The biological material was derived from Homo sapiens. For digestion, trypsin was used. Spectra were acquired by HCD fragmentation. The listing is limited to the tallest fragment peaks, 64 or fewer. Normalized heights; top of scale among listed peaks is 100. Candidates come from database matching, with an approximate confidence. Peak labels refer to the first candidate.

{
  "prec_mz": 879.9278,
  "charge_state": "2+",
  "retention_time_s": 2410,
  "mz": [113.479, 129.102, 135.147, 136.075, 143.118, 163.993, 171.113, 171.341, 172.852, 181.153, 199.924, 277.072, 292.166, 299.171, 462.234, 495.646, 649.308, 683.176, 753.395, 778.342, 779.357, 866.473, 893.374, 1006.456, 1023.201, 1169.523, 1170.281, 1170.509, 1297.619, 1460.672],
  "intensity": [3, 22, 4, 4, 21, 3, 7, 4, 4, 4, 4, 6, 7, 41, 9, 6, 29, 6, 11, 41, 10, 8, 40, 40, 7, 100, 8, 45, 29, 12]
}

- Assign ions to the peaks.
  y6: 649.308
y7 +E: 778.342
y8 +D: 893.374
y9 +L: 1006.456
y10 +Y: 1169.523
y11 +K: 1297.619
y12 +Y: 1460.672
b2 +GL: 171.113
b3 +Q: 299.171
b4 +Y: 462.234
b6 +KY: 753.395
b7 +L: 866.473
a2: 143.118
internal-YK: 292.166
Y immonium: 136.075

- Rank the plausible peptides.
  GLQYKYLDESSGGWR
Match probability: 99%

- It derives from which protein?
  Deoxyribonuclease-2-alpha (DNASE2, O00115), residues 48 to 62.